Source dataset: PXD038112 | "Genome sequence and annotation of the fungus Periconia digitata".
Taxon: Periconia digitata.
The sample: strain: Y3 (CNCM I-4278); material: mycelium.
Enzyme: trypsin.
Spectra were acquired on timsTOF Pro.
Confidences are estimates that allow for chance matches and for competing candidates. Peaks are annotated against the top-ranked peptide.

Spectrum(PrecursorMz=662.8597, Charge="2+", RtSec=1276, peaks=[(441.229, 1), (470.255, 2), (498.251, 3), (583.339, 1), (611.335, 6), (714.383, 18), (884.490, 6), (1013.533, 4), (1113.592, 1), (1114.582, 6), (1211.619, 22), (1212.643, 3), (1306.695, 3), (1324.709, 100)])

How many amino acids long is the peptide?
It contains 12 residues.

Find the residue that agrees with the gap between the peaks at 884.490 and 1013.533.
With a residue mass of 129.043, glutamate (E) matches the gap of 129.043.

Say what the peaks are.
y6+ at 714.38; y8+ at 884.49; y9+ at 1013.53; y10+ at 1114.58; y11+ at 1211.62; b4+ at 441.23; b5+ at 498.25; b6+ at 611.34; a5+ at 470.26; a6+ at 583.34; prec+ at 1324.71

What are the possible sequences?
IPTEGLPVTNQR
Match confidence: 99%
Other candidates: nothing close

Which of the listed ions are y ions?
y6, y8, y9, y10 and y11.

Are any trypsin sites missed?
The peptide contains none.

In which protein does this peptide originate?
Bleomycin hydrolase (PDIGIT_LOCUS3864, A0A9W4U6T5), residues 174 to 185.